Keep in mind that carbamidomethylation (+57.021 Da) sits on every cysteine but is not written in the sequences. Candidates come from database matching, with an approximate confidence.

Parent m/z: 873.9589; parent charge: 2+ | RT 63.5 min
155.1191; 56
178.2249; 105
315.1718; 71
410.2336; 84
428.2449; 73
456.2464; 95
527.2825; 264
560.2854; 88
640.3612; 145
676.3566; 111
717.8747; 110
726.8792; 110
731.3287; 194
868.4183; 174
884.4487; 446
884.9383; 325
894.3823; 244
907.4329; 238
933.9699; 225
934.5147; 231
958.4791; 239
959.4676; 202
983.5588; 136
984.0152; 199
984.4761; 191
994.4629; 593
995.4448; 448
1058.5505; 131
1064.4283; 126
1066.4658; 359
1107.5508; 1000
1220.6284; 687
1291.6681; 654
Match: N[Deamidated]GLGLALLSEEQSSSLK
Estimated confidence: fairly high
Modified residues: deamidation on N1 | Chemical formula: C74H127N19O29 | Monoisotopic mass: 1745.9047 Da | Precursor error: -0.8 ppm | Share of listed intensity explained: 45% | Order not fixed by the main ion series: N1-L5, E10-K17
Peak annotations: a5 428.2449 | b5 456.2464 | b6 527.2825 | b7 640.3612 | y8 907.4329 | y9 994.4629 | y10 1107.5508 | y11 1220.6284 | y12 1291.6681

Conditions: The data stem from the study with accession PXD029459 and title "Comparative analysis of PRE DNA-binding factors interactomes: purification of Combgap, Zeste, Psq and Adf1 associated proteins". Organism of origin: Drosophila melanogaster. Proteins were subjected to digestion with trypsin. The mass spectrometer used for acquisition was Orbitrap Fusion Lumos.